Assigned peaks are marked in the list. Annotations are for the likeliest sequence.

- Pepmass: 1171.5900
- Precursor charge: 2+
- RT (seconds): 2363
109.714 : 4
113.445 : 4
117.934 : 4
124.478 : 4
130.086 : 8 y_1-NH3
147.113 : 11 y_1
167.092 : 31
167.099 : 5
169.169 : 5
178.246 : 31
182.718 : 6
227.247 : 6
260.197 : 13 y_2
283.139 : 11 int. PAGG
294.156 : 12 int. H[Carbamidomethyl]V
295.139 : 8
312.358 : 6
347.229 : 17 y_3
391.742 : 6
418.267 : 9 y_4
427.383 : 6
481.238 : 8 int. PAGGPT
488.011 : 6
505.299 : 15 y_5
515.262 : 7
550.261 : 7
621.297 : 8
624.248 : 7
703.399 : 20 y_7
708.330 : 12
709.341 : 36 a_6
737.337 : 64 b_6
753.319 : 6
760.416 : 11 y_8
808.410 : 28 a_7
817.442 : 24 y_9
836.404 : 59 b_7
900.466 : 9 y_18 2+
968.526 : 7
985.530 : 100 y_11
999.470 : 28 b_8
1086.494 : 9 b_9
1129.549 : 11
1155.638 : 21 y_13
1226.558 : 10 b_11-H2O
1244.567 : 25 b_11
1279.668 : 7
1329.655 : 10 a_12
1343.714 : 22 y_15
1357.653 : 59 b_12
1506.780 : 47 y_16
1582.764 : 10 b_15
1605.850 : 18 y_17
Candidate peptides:
- IDAGWH[Carbamidomethyl]VYSTGLPAGGPTSASIK	medium
Precursor neutral mass: 2341.165 Da

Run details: The material is from Prevotella intermedia ATCC 25611 = DSM 20706. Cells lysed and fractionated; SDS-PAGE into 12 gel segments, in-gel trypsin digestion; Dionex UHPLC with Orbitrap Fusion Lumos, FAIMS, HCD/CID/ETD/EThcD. The sample: strain: ATCC 25611. Peptides were produced with trypsin as the protease. Data were collected on Orbitrap Fusion Lumos.